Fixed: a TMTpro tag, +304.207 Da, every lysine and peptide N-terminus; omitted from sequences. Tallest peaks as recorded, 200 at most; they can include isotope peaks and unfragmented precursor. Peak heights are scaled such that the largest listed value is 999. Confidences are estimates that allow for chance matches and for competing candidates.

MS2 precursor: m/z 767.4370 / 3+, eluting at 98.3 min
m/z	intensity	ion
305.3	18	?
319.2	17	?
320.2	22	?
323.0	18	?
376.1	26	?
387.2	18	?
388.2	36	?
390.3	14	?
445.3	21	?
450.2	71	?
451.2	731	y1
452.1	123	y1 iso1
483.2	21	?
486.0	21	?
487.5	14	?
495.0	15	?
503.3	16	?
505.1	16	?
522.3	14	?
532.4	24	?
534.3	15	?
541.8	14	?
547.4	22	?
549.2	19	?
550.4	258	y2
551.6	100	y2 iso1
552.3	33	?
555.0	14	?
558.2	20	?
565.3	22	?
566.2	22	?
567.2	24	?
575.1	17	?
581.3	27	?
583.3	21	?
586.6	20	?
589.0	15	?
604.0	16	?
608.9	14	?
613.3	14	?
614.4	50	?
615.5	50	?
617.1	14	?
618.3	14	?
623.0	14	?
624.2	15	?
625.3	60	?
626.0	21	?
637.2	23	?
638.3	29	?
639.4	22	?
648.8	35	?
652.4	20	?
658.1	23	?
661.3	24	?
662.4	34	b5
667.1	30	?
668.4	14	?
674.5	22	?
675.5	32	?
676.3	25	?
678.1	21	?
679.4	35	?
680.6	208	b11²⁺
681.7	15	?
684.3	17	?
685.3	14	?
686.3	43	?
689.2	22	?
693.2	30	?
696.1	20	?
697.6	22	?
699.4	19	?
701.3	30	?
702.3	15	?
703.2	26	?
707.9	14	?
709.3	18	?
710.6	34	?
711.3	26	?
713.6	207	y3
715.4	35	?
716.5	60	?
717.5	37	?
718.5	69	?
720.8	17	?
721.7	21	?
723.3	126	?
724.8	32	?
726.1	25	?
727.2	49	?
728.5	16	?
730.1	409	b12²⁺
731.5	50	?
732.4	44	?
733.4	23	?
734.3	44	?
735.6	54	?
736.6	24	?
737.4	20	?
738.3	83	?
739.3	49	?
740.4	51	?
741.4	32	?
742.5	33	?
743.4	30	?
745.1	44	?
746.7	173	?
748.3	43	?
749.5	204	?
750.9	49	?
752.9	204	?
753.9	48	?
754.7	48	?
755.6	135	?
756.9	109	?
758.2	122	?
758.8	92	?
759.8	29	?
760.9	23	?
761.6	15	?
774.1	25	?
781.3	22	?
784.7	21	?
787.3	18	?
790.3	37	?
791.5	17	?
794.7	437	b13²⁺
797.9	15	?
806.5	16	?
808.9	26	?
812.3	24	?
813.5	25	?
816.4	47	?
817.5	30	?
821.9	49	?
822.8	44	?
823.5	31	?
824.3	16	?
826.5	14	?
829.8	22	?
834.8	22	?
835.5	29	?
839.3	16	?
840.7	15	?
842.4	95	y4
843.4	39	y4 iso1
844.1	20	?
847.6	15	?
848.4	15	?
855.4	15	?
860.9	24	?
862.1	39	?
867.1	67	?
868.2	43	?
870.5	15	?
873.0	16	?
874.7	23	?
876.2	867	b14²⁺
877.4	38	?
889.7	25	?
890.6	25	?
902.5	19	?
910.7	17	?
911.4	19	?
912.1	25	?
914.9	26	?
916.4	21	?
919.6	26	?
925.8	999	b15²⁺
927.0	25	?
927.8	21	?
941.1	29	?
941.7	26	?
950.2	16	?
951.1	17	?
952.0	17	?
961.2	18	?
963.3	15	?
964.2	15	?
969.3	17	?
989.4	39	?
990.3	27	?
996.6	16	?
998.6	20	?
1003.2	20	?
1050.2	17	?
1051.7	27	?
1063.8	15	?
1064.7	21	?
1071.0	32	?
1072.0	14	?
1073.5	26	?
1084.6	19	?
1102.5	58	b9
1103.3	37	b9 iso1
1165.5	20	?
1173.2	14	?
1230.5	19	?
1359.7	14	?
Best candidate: AGAASLDVIQEVEYVK
Reliability: 99%
Modifications: only the fixed ones
Explained intensity: 44%
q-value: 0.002
Protein's organism: Mus musculus
Neutral mass: 2299.289 Da

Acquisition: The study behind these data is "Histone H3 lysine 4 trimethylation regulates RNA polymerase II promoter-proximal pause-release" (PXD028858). Species sampled: Mus musculus. Sample conditions: strain: E14 embryonic stem cells, DPY30-mAID; material: cells; extract: immunoprecipitate; mixed conditions: vehicle (DMSO) 0 h and auxin 8 h; anti-RNA polymerase II and IgG control pull-downs. The proteins were cleaved with trypsin. Tandem mass spectra were obtained on Orbitrap Fusion Lumos by means of CID fragmentation. Low-resolution MS/MS; allow 0.5 m/z on fragment masses.